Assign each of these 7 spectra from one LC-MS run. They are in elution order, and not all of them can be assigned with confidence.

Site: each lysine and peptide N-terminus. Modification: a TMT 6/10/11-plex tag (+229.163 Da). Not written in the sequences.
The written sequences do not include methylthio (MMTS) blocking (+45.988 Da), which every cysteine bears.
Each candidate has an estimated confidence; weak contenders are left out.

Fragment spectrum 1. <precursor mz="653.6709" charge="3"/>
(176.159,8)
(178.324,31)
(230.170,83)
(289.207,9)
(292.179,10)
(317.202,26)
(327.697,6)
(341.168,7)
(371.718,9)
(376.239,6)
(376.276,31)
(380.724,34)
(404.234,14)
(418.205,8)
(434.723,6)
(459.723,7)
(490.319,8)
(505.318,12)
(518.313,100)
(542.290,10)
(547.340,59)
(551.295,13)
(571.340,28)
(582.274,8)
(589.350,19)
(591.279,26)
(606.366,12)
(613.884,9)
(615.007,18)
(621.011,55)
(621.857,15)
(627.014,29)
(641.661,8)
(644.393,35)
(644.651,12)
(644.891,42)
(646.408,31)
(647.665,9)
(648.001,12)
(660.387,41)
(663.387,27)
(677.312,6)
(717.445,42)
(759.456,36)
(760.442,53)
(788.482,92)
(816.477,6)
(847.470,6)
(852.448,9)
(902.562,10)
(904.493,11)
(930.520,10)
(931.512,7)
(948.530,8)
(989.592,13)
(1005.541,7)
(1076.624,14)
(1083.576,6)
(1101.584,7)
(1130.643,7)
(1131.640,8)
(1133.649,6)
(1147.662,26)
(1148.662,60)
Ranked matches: {"QRS[Phospho]ATTTGSPGTEK": "98%"}
Assignments:
230.170 → tag ion
621.011 → parent-98(3+)
760.442 → y5
380.724 → y5(2+)
376.276 → y1
663.387 → y4
591.279 → b9-18(2+)
551.295 → b9-98(2+)
648.001 → parent-18(3+) M+1
505.318 → y2
606.366 → y3
904.493 → y7
292.179 → b3-98(2+)
647.665 → parent-18(3+)
371.718 → y5-18(2+)
418.205 → b5-18(2+)
341.168 → b3(2+)
1101.584 → b9-98
1005.541 → y8
327.697 → b4-98(2+)
847.470 → y6

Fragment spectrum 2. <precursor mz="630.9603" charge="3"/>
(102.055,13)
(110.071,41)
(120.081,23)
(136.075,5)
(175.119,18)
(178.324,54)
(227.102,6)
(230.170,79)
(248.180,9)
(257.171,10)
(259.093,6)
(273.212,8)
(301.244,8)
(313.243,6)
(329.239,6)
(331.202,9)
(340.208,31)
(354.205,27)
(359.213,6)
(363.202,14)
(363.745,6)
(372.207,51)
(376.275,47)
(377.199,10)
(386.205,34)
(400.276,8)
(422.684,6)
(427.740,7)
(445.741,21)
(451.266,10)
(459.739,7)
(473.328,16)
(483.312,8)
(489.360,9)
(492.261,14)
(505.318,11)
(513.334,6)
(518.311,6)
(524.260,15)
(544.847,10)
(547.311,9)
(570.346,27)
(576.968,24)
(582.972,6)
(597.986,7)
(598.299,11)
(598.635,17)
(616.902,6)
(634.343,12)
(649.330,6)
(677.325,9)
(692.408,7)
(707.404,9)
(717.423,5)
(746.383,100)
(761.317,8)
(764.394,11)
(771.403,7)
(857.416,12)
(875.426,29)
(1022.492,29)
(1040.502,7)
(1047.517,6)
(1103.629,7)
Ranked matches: {"VAM[Oxidation]SHFEPS[Phospho]EYIR": "99%"}
Assignments:
746.383 → y6-98
230.170 → tag ion
110.071 → imm. H
386.205 → b5(2+)
875.426 → y7-98
1022.492 → y8-98
570.346 → b4-64
120.081 → imm. F
175.119 → y1
598.635 → parent-98(3+) M+1
524.260 → b7(2+)
102.055 → imm. E
634.343 → b4
598.299 → parent-98(3+)
377.199 → b5-18(2+)
451.266 → y3
707.404 → b5-64
547.311 → b3
301.244 → a1
483.312 → b3-64
400.276 → b2
771.403 → b5
459.739 → b6(2+)
649.330 → y5-98
422.684 → y6(2+)
1047.517 → b7
329.239 → b1
136.075 → imm. Y

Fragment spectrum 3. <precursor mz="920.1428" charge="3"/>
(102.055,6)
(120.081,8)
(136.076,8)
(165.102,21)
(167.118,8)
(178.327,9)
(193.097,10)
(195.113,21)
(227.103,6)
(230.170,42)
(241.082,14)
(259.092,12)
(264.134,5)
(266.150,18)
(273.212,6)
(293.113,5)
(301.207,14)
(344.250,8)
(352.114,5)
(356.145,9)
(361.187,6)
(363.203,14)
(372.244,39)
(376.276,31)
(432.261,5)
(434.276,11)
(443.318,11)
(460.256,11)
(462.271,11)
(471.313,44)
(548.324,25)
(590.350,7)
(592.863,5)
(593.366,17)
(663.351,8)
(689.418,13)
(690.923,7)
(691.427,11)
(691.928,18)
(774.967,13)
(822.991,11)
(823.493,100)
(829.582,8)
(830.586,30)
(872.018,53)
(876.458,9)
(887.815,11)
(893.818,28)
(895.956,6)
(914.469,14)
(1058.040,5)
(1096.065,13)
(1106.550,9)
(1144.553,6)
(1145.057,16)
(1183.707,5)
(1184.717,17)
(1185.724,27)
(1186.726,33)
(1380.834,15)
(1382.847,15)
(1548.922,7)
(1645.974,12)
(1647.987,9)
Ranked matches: {"AAVPS[Phospho]GASTGIYEALELRDGDK": "50%", "AAVPSGASTGIY[Phospho]EALELRDGDK": "15%", "AAVPSGAS[Phospho]TGIYEALELRDGDK": "15%", "AAVPSGAST[Phospho]GIYEALELRDGDK": "5%"}
Assignments, taking the likeliest candidate:
471.313 → b3
230.170 → tag ion
372.244 → b2
376.276 → y1
548.324 → y3
266.150 → y3-17(2+)
1145.057 → y19(2+) M+1
914.469 → parent-17(3+)
301.207 → b1
443.318 → a3
136.076 → imm. Y
663.351 → y4
344.250 → a2
1144.553 → y19(2+)
273.212 → a1
102.055 → imm. E

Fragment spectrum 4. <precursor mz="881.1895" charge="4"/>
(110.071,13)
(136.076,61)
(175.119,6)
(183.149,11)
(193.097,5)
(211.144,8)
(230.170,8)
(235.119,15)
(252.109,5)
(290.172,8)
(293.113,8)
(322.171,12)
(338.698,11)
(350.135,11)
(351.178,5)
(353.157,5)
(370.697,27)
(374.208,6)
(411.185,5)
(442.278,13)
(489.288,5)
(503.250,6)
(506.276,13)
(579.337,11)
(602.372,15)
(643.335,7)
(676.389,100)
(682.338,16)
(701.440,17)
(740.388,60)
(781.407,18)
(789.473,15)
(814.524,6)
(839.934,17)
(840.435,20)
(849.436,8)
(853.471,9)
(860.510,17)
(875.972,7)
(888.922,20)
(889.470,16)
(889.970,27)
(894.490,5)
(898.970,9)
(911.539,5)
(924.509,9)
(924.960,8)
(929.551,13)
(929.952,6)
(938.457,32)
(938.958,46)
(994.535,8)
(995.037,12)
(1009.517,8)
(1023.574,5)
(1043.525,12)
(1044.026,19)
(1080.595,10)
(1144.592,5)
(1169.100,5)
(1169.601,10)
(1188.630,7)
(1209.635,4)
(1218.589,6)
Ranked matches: {"TTGIVLDSGDGVT[Phospho]HNVPIYEGYALPHAIM[Oxidation]R": "85%", "TTGIVLDS[Phospho]GDGVTHNVPIYEGYALPHAIM[Oxidation]R": "15%"}
Assignments, taking the likeliest candidate:
676.389 → y6-64
136.076 → imm. Y
740.388 → y6
938.958 → b16(2+) M+1
938.457 → b16(2+)
370.697 → y6(2+)
889.970 → b16-98(2+) M+1
840.435 → b15-98(2+) M+1
888.922 → b15(2+)
1044.026 → b18(2+) M+1
860.510 → y8-64
839.934 → b15-98(2+)
701.440 → b5
889.470 → b16-98(2+)
235.119 → int. PH
602.372 → b4
789.473 → y7-64
929.551 → b7
506.276 → y4
442.278 → y4-64
110.071 → imm. H
995.037 → b18-98(2+) M+1
322.171 → y5(2+)
1043.525 → b18(2+)
183.149 → int. PI-28
338.698 → y6-64(2+)
350.135 → int. YEG
579.337 → y5-64
1169.601 → b21-98(2+) M+1
1080.595 → y10-64
924.509 → y8
853.471 → y7
293.113 → int. YE
230.170 → tag ion
211.144 → int. PI
290.172 → y5-64(2+)
994.535 → b18-98(2+)
1188.630 → b10
643.335 → y5
503.250 → int. PIYE
929.952 → b16-17(2+)
374.208 → int. PIY
814.524 → b6
175.119 → y1
489.288 → b3
1144.592 → y10
1169.100 → b21-98(2+)
911.539 → b7-18
351.178 → int. HNV
1023.574 → y9-64
252.109 → int. HN
1209.635 → y11-64

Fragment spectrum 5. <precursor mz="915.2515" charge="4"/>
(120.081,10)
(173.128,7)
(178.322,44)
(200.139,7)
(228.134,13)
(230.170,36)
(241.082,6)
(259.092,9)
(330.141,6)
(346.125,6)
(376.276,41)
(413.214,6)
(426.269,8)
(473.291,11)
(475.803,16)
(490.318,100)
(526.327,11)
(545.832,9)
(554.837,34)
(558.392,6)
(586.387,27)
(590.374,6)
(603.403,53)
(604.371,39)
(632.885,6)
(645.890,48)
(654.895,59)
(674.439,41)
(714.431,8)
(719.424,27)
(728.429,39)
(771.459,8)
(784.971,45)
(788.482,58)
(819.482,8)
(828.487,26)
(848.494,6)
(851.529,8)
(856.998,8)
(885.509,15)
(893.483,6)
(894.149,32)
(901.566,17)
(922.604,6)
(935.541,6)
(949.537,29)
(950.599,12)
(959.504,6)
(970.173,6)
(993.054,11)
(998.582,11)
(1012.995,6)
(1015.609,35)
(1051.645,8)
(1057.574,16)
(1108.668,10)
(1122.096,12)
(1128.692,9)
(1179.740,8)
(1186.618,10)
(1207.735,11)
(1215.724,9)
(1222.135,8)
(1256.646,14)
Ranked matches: {"RTVPPAVTGVTFLSGGQSEEEASINLNAINK": "99%"}
Assignments:
490.318 → y2
654.895 → b11(2+)
788.482 → y5
603.403 → y3
645.890 → b11-18(2+)
784.971 → b13(2+)
674.439 → y4
376.276 → y1
604.371 → b10(2+)
728.429 → b12(2+)
230.170 → tag ion
1015.609 → y7
554.837 → b9(2+)
949.537 → b17(2+)
586.387 → b3
719.424 → b12-18(2+)
828.487 → b14(2+)
901.566 → y6
1057.574 → b19(2+)
475.803 → b7(2+)
885.509 → b16(2+)
1256.646 → b23-18(2+)
228.134 → int. IN
1122.096 → b20(2+)
950.599 → b7
993.054 → b18(2+)
998.582 → y7-17
1207.735 → b10
526.327 → b8(2+)
473.291 → y2-17
120.081 → imm. F
1108.668 → b9
1186.618 → b21(2+)
1215.724 → y9
545.832 → b9-18(2+)
1128.692 → y8
259.092 → int. EE
1051.645 → b8
1179.740 → a10
819.482 → b14-18(2+)
856.998 → b15(2+)
771.459 → y5-17
851.529 → b6
1222.135 → b22(2+)
426.269 → b6(2+)
200.139 → int. IN-28
346.125 → int. SEE
241.082 → int. EE-18
558.392 → a3
922.604 → a7
413.214 → int. NLNA
330.141 → int. SGGQ

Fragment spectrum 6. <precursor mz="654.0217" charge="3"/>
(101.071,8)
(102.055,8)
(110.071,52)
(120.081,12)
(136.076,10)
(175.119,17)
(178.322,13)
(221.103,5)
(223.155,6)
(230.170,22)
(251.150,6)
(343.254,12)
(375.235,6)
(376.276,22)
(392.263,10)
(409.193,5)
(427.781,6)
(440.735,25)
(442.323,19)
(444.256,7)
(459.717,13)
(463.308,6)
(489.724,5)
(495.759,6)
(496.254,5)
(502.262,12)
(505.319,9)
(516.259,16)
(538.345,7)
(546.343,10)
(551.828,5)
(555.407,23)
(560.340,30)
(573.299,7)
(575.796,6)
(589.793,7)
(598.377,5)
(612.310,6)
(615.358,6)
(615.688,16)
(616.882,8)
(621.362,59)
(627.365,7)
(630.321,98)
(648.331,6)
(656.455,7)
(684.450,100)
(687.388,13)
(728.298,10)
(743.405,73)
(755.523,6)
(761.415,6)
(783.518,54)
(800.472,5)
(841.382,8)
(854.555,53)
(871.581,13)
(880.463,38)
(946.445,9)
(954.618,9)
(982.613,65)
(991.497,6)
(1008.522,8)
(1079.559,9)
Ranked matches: {"LVLEVAQHLGES[Phospho]TVR": "95%"}
Assignments:
684.450 → b4
630.321 → y6-98
743.405 → y7-98
982.613 → b7
621.362 → parent-98(3+)
783.518 → b5
854.555 → b6
110.071 → imm. H
880.463 → y8-98
560.340 → b8(2+)
440.735 → y8-98(2+)
555.407 → b3
230.170 → tag ion
442.323 → b2
175.119 → y1
343.254 → b1
728.298 → y6
1079.559 → y10-98
954.618 → a7
1008.522 → y9-98
616.882 → b9(2+)
841.382 → y7
101.071 → imm. Q
102.055 → imm. E
444.256 → y4-98
656.455 → a4
573.299 → y5-98
251.150 → int. HL
223.155 → int. HL-28
375.235 → y3
755.523 → a5
489.724 → y8(2+)
551.828 → b8-17(2+)

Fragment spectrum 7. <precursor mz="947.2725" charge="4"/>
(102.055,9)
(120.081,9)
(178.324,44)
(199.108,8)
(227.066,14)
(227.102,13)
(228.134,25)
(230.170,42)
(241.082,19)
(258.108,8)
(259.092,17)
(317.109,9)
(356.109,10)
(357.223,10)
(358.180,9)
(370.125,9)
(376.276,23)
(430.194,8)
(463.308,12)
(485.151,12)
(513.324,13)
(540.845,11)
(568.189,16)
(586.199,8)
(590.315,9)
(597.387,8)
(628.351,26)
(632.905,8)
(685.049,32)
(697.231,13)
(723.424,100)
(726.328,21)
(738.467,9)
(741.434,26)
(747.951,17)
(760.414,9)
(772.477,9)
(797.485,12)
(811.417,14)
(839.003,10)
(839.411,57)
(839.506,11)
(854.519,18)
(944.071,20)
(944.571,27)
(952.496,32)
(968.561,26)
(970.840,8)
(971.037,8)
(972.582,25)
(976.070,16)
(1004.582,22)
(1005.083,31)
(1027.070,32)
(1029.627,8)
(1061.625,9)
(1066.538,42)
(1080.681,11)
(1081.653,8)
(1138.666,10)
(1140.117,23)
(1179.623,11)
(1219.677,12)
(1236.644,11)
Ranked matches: {"SIT[Phospho]DIINIGIGGSDLGPLM[Oxidation]VTEALKPYSK": "75%", "S[Phospho]ITDIINIGIGGSDLGPLM[Oxidation]VTEALKPYSK": "25%"}
Assignments, taking the likeliest candidate:
723.424 → y4
839.411 → b5
1066.538 → b7
230.170 → tag ion
952.496 → b6
1005.083 → y14(2+) M+1
944.571 → y13-64(2+) M+1
628.351 → b4-98
968.561 → b7-98
741.434 → b5-98
972.582 → y14-64(2+)
228.134 → int. IN
376.276 → y1
1004.582 → y14(2+)
726.328 → b4
944.071 → y13-64(2+)
854.519 → b6-98
747.951 → y9(2+)
976.070 → y13(2+)
811.417 → a5
513.324 → b3-98
463.308 → y2
797.485 → y10(2+)
540.845 → y5(2+)
1236.644 → b9
1080.681 → y5
1179.623 → b8
1138.666 → b9-98
358.180 → int. PLM[Oxidation]
102.055 → imm. E
317.109 → int. GGSD
597.387 → y6(2+)
1081.653 → b8-98
632.905 → y7(2+)

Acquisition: Derived from Mus musculus. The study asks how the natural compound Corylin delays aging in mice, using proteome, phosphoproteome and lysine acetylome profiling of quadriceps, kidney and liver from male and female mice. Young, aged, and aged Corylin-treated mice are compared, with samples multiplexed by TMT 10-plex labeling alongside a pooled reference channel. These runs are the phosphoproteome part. Conditions of this sample: strain: C57BL/6J; material: quadriceps muscle; extract: TiO2 phosphopeptide enrichment (acetyl-lysine flow-through); sex: male; mixed groups: young, aged, aged + Corylin, pooled reference. The protease used was trypsin. Measured on Orbitrap Fusion Lumos.